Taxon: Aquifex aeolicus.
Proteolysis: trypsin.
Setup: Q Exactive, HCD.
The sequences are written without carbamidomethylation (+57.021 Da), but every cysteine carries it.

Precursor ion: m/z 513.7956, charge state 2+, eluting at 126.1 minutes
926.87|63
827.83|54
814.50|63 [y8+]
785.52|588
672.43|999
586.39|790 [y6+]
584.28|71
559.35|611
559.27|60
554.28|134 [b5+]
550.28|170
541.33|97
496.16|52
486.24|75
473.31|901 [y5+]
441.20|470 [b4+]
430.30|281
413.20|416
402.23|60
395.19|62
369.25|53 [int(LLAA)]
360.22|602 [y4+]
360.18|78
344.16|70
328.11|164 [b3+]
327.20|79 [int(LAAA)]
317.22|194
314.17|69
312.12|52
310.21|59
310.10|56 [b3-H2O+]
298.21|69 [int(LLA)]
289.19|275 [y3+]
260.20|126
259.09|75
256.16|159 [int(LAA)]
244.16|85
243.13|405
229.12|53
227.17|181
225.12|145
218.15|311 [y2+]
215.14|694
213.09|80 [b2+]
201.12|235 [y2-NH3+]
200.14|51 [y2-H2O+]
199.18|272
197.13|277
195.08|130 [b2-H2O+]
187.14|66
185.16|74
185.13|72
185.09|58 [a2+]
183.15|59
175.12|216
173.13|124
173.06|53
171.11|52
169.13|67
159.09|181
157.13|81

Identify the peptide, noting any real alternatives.
[-17.0265]-QTDLLLAAAK, 99%
Looks chimeric with: ELIIELGLK (2+), giving b2+ 243.13, y2+ 260.20, y3+ 317.22, y4+ 430.30, y5+ 559.35, y6+ 672.43, y7+ 785.52